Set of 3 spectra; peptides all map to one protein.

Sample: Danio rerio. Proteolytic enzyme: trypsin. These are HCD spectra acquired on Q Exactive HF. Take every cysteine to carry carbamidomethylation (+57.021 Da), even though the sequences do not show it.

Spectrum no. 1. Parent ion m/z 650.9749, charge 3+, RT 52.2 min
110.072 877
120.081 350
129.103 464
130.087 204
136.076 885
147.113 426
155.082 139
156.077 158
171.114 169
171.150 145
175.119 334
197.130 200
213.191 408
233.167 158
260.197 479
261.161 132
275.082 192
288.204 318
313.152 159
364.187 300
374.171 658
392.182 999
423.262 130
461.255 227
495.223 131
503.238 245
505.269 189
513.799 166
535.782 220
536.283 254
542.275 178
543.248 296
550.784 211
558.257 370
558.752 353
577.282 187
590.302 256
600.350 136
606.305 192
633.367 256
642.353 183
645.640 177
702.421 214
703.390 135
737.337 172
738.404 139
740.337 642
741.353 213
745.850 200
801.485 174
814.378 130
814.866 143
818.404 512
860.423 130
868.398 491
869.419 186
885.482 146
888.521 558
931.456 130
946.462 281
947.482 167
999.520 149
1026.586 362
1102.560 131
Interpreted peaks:
y1 +R 175.12
y2 +L 288.20
y4 +CE 577.28
y5 +Y 740.34
y6 +Q 868.40
y7^2 +H 503.24
y11^2 745.85
y12^2 +H 814.38
b4 461.26
b5 +E 590.30
b6 +L 703.39
b7 +D 818.40
b8 +Q 946.46
b9^2 +H 542.28
b10^2 +Q 606.31
y8-H2O^2 558.26
y8-NH3^2 558.75
y11-NH3^2 737.34
a2 197.13
int. HELD 495.22
imm. H 110.07
imm. Y 136.08
Interpretation: (pyro)-QLVHELDQHQYCELR, probability 99%

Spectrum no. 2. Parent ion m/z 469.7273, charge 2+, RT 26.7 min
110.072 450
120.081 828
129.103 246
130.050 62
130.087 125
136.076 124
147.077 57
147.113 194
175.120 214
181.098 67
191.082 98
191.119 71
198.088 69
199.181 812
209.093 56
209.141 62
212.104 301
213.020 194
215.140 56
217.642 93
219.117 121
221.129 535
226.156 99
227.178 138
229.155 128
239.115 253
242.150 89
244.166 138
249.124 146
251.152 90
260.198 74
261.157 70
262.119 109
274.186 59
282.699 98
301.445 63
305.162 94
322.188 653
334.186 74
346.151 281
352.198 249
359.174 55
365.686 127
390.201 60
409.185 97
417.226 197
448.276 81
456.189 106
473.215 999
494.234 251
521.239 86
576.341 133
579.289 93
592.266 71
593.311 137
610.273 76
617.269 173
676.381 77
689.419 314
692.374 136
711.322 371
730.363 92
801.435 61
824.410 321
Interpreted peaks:
y1 +R 175.12
y2 +F 322.19
y4 +GD 494.23
y5 +V 593.31
y6 +H 730.36
y6^2 365.69
b2 +(pyro)-QP 209.09
b3 +H 346.15
b6 +VGD 617.27
y2-NH3 305.16
b2-H2O 191.08
a2 181.10
int. PHV 334.19
int. HVGD 409.19
imm. H 110.07
imm. F 120.08
Interpretation: (pyro)-QPHVGDFR, probability 99%

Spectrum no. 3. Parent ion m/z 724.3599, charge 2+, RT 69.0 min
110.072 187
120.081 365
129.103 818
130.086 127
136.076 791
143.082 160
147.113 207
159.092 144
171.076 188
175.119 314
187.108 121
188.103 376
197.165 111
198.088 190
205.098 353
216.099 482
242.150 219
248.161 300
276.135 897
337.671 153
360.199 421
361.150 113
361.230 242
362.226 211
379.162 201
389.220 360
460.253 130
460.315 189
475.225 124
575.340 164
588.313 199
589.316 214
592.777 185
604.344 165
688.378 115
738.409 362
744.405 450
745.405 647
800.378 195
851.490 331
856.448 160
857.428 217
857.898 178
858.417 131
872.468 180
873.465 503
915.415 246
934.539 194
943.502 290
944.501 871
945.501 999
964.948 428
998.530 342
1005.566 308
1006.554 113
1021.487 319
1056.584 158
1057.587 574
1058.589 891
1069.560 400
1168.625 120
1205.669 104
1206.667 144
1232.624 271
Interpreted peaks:
y1 +K 147.11
y2 +T 248.16
y4 +VI 460.32
y5 +D 575.34
y6 +Y 738.41
y7 +L 851.49
y8 +M(ox) 998.53
y9 +A 1069.56
y10 +Y 1232.62
b2 +NT 216.10
b3 +Y 379.16
y1-H2O 129.10
y1-NH3 130.09
y9-CH4SO 1005.57
y10-CH4SO 1168.63
b2-H2O 198.09
b3-H2O 361.15
a2 188.10
imm. Y 136.08
Interpretation: NTYAM(ox)LYDVITK, probability 99%
Probably co-isolated: FGAILAQGVLDAGGR (2+, m/z 722.90): y1 175.12, b2 205.10, b3 276.14, y4 360.20, b4 389.22, y5 475.23, y6 588.31, y8 744.41, y10 943.50, y11 1056.58

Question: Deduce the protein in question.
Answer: Proteasome activator complex subunit 1 (psme1, Q9PTH5).

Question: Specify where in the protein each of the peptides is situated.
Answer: QPHVGDFR (188-195), QLVHELDQHQYCELR (196-210), NTYAMLYDVITK (218-229).

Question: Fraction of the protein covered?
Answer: They cover 35 of 248 residues (14%).